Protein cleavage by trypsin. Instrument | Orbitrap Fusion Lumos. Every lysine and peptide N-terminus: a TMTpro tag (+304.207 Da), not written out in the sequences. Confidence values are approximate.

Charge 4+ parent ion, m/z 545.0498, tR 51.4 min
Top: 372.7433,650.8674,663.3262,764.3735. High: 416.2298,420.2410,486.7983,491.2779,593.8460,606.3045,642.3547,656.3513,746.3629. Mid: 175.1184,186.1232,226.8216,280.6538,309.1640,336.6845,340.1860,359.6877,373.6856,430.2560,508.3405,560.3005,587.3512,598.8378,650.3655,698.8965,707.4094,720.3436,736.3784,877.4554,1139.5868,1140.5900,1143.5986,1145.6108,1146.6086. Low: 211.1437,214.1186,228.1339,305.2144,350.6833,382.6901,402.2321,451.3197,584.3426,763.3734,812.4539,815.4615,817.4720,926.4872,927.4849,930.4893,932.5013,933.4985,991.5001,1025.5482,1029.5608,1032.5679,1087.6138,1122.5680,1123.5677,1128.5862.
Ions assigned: 175.1184 y1+; 372.7433 y3++; 430.2560 y4++; 486.7983 y5++; 1087.6138 y6+; 593.8460 y7++; 650.8674 y8++; 707.4094 y9++; 420.2410 b1+; 491.2779 b2+; 606.3045 b3+; 663.3262 b4+; 764.3735 b5+; 877.4554 b6+; 991.5001 b7+; 642.3547 y8-NH3++; 698.8965 y9-NH3++; 746.3629 b5-H2O+; 736.3784 a5+; 186.1232 NV-CO internal; 214.1186 NV internal; 228.1339 IN internal; 305.2144 cleaved tag
Interpretation: DAS(+27.99)GTINVDIDHKR (prob. 90%)
Modified residues: formylation on S3 | Elemental formula: C80[13C]14H155N23[15N]4O31 | Bond coverage: 12 of 13 | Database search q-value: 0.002 | Neutral mass: 2176.170 Da